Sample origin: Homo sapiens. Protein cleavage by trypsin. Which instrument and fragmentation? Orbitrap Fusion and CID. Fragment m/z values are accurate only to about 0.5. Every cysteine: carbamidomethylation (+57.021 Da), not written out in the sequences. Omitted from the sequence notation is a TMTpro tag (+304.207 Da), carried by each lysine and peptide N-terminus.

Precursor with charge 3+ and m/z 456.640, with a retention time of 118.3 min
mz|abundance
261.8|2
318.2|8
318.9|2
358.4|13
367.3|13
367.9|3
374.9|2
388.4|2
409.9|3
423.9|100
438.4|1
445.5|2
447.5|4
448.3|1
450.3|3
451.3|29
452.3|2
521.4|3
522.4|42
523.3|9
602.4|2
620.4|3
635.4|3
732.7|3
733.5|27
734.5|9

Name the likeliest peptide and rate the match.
{"TLTLIAK": "95%"}

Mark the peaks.
261.8,y2^2
318.2,y3^2
358.4,b4-H2O^2
367.3,b4^2
423.9,b5^2
450.3,b6-H2O^2
451.3,y1
452.3,y1 M+1
522.4,y2
523.3,y2 M+1
620.4,b3
635.4,y3
733.5,b4
734.5,b4 M+1

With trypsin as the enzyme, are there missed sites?
The peptide contains none.

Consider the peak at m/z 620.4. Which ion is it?
m/z 620.4 is b3: the first 3 residues (TLT), charge 1+.

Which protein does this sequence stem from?
RAS protein activator like-3 (RASAL3, Q86YV0), residues 637 to 643; it is shared, with other genes numbering 3.

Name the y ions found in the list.
y1, y2 and y3.